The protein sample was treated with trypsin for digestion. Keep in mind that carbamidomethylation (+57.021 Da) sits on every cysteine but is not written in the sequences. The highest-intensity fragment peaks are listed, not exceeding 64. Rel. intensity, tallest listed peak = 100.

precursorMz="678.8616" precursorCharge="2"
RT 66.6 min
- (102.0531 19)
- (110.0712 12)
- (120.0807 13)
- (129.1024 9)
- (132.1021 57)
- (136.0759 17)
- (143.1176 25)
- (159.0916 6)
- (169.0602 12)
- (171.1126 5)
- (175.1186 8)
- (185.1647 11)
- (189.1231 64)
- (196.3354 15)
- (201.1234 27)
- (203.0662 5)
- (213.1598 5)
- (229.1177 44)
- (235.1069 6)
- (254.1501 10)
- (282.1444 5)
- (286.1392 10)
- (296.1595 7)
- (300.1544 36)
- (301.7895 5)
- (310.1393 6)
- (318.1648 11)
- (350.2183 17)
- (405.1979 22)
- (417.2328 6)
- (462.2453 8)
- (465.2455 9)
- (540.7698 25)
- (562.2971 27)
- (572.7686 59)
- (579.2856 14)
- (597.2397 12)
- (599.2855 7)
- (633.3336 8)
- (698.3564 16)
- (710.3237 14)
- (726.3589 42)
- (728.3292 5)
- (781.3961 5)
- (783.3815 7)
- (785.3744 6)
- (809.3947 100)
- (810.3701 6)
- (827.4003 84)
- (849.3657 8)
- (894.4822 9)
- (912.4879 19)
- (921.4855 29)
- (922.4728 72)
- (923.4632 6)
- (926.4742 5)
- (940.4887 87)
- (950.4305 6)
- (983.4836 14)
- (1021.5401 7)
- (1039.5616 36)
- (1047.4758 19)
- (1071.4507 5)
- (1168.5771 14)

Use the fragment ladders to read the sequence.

The precursor at m/z 678.8616, charge 2+, has a neutral mass of 1355.709 Da.

y series, C-terminal end first, starting from the mass of water plus a proton (19.018):
y1 132.1021: +113.0843 = L/I
y2 189.1231: +57.0210 = G
y3 318.1648: +129.0417 = E
y4 417.2328: +99.0680 = V
From the last y ion to the whole peptide (MH+): 939.48 = a gap (residues unknown)

Reading the b ions from the N-terminus, with a proton (1.007) as the start:
b2 213.1598: +212.1525 = a gap consistent with L/I + V
b3 350.2183: +137.0585 = H
b4 465.2455: +115.0272 = D
b5 579.2856: +114.0401 = N
b6 726.3589: +147.0733 = F
b7 827.4003: +101.0414 = T
b8 940.4887: +113.0884 = L/I
b9 1039.5616: +99.0729 = V
Difference between MH+ less water and the last b ion: 299.14 = a gap consistent with L/I + W

Reading, N- to C-terminus: [212.1525]HDNFTLVEGL (unresolved stretches are given as masses). Read L as L or I.

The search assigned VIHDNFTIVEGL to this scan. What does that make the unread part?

212.1525 = VI (calculated 212.152)
Whole peptide: calculated 1355.709 Da, measured 1355.709.

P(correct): 0.99
Annotated peaks:
110.0712,immonium H
120.0807,immonium F
132.1021,y_1+
171.1126,y_2-H2O+
185.1647,a_2+
189.1231,y_2+
201.1234,int(VE-CO)
213.1598,b_2+
229.1177,int(VE)
286.1392,int(VEG)
300.1544,y_3-H2O+
318.1648,y_3+
350.2183,b_3+
405.1979,b_7-H2O++
417.2328,y_4+
465.2455,b_4+
579.2856,b_5+
698.3564,a_6+
726.3589,b_6+
809.3947,b_7-H2O+
810.3701,b_7-NH3+
827.4003,b_7+
912.4879,a_8+
922.4728,b_8-H2O+
923.4632,b_8-NH3+
940.4887,b_8+
1021.5401,b_9-H2O+
1039.5616,b_9+